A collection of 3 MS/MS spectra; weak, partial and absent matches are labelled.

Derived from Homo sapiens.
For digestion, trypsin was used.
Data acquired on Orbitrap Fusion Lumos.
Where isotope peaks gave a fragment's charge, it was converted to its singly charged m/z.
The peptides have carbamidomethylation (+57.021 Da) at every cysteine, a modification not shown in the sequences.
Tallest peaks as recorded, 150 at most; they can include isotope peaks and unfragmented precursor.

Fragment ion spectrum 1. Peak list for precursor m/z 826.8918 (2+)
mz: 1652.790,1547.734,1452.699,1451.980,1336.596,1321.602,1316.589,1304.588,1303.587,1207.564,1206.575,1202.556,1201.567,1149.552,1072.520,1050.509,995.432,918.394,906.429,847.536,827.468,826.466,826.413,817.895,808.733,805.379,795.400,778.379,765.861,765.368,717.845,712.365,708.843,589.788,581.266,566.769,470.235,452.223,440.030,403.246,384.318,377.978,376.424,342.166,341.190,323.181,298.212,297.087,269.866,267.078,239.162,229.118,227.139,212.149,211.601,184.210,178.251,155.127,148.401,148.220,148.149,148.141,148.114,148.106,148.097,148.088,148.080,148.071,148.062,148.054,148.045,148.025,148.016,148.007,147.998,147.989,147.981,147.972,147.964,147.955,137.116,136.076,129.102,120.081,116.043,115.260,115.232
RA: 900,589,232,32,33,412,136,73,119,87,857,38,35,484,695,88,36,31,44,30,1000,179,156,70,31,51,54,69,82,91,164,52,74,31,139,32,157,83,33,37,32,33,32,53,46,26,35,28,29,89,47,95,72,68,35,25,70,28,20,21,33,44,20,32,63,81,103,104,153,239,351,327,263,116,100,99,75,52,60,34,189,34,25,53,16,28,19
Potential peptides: {"AEK[Label:13C(6)15N(2)]DEPGAWEETFK[Label:13C(6)15N(2)]": "45%"}
Identified fragments: imm(F) = 120.081; y1-H2O = 137.116; y1 = 155.127; y3 = 403.246; b4 = 452.223; b5 = 581.266; y12-H2O(2+) = 717.845; precursor-H2O(2+) = 817.895; y9 = 1072.520; y10 = 1201.567; y11 = 1316.589; y12 = 1452.699

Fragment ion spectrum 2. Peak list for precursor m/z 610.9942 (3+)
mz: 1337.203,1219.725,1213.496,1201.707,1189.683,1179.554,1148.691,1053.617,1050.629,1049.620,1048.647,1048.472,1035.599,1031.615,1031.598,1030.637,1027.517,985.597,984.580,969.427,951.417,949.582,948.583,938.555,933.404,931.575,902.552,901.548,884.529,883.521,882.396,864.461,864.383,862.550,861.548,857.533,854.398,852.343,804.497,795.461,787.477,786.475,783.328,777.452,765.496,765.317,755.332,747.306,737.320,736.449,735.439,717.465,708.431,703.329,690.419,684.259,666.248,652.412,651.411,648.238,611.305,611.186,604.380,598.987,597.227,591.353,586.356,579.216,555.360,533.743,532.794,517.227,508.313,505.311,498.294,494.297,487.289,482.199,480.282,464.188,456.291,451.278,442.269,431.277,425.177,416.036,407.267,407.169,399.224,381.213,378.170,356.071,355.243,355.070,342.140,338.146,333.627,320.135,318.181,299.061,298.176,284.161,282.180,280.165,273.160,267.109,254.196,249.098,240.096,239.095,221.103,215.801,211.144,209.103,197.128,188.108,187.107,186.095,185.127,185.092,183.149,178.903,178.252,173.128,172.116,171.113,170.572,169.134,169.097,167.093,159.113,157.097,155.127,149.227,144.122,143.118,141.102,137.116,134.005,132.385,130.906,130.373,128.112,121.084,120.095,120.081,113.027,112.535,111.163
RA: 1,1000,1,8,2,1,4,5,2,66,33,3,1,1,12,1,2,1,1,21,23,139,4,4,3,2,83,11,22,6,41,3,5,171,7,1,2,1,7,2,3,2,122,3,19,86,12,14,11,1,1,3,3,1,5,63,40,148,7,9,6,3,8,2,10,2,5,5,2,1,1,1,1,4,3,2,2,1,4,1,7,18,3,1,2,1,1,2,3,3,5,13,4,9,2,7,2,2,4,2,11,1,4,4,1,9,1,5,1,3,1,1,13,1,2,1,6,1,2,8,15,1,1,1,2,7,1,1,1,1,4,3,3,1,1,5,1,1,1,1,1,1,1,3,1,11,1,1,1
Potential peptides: {"EHASGDSVVSPLPVTTVK[Label:13C(6)15N(2)]": "90%"}
Formula: C73[13C]6H131N19[15N]2O28; Monoisotopic mass: 1829.9614 Da; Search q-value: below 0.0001
Identified fragments: y1-H2O = 137.116; y1 = 155.127; int SP-CO = 157.097; int SV-CO = 159.113; int SV-H2O = 169.097; int PV-CO = 169.134; int PL-CO = 183.149; int SP = 185.092; int SP+i = 186.095; int SV = 187.107; int PV = 197.128; int HA = 209.103; int PL = 211.144; b2-H2O = 249.098; y2 = 254.196; b2 = 267.109; int SPL-H2O = 280.165; int VSP = 284.161; int SPL = 298.176; b3-H2O = 320.135; b7-H2O(2+) = 333.627; b3 = 338.146; y3 = 355.243; int PVTT = 399.224; b4-H2O = 407.169; int PLPV = 407.267; b4 = 425.177; y4 = 456.291; b5-H2O = 464.188; b5 = 482.199; int PVTTV = 498.294; int PLPVT = 508.313; b11(2+) = 533.743; y5 = 555.360; b6-H2O = 579.216; b6 = 597.227; y6 = 652.412; b7-H2O = 666.248; b7 = 684.259; a8 = 755.332; b8-H2O = 765.317; y7 = 765.496; b8 = 783.328; a9 = 854.398; y8 = 862.550; b9-H2O = 864.383; b9 = 882.396; y9-H2O = 931.575; y9 = 949.582; b10-H2O = 951.417; b10 = 969.427; y10-H2O = 1030.637; y10-NH3 = 1031.615; b11-H2O = 1048.472; y10 = 1048.647

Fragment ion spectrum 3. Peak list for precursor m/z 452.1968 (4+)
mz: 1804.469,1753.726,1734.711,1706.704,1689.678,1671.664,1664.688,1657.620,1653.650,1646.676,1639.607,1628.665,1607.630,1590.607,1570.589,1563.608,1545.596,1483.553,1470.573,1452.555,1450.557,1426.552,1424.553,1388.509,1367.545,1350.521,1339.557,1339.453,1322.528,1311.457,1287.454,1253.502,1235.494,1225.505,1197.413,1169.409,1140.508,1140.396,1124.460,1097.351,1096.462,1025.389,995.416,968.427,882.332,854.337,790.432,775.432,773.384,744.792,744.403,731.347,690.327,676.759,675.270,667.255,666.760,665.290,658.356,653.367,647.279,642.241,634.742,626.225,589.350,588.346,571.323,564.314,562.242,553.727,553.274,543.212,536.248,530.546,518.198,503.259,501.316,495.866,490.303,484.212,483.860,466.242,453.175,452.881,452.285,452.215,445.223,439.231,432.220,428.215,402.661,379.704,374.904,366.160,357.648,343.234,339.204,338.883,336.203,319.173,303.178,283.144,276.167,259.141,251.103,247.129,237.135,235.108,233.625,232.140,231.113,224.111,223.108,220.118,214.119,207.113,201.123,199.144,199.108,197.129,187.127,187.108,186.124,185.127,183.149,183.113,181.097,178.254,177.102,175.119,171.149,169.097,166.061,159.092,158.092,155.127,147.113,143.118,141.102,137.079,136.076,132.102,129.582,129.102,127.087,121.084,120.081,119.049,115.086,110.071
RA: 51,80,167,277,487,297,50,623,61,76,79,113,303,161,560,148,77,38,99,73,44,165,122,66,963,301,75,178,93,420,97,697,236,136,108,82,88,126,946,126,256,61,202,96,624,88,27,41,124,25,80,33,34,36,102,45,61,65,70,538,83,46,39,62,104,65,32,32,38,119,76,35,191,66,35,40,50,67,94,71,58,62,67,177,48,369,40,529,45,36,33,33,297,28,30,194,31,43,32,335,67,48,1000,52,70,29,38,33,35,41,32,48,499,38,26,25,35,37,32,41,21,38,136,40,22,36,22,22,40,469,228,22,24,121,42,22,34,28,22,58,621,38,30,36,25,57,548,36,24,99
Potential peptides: {"VVHSYEELEENYTR, carrying a calcium ion in place of two protons (+37.947 Da) at an undetermined site": "90%"}
Identified fragments: imm(H) = 110.071; y2-H2O(2+) = 129.582; imm(Y) = 136.076; imm(Y)+i = 137.079; y1-NH3 = 158.092; a2 = 171.149; y1 = 175.119; b2 = 199.144; y3(2+) = 220.118; int SY-CO = 223.108; int SY-CO+i = 224.111; int VH = 237.135; int SY = 251.103; y2-NH3 = 259.141; y2 = 276.167; b3 = 336.203; y12(4+) = 402.661; y3 = 439.231; y4-NH3 = 536.248; y4 = 553.274; b9-H2O(2+) = 553.727; y5-NH3 = 665.290; b11-H2O(2+) = 675.270; a7 = 854.337; b7 = 882.332; b8 = 995.416; a9 = 1096.462; b9 = 1124.460; a10 = 1225.505; b10-H2O = 1235.494; b10 = 1253.502; a11 = 1339.557; b11-NH3 = 1350.521; b11 = 1367.545; y11-H2O = 1452.555; y11 = 1470.573; y12-NH3 = 1590.607; y12 = 1607.630; y13-NH3 = 1689.678; y13 = 1706.704